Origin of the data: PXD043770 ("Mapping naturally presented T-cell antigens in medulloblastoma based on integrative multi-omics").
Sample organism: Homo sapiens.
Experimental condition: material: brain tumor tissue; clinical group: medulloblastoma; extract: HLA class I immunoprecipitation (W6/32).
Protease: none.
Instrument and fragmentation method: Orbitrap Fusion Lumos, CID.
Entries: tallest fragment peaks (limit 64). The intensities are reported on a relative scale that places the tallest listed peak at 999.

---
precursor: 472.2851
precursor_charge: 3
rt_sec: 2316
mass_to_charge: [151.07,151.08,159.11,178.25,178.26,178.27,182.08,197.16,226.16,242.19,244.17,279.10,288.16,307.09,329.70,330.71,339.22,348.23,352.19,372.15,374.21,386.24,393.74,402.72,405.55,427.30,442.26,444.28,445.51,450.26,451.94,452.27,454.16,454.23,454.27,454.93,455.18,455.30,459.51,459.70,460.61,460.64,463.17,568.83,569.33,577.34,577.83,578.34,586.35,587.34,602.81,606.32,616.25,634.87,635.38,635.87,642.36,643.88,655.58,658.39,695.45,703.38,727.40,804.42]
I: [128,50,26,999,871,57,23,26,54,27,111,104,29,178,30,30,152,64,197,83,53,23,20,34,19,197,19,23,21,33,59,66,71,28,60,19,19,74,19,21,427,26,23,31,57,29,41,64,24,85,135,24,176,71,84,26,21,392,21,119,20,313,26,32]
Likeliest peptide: KIKLQTPNTFPK (0.99)
Modifications: none
Calculated monoisotopic mass: 1413.8344 Da
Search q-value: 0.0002
Species: Homo sapiens
Observed mass: 1413.833 Da
Order not shown by the fragments: K3-Q5, N8-F10
Assigned peaks:
y11²⁺ 643.88
y6 703.38
y6²⁺ 352.19
y2 244.17
y10²⁺ 587.34
b11²⁺ M+1 635.38
b11²⁺ 634.87
y10-H2O²⁺ 578.34
b6-NH3²⁺ 348.23
y2-H2O 226.16
b10-NH3²⁺ 577.83
y7²⁺ 402.72
y7 804.42
b10-H2O²⁺ 577.34
b2 242.19
b10²⁺ 586.35
y5 606.32
b6-NH3 695.45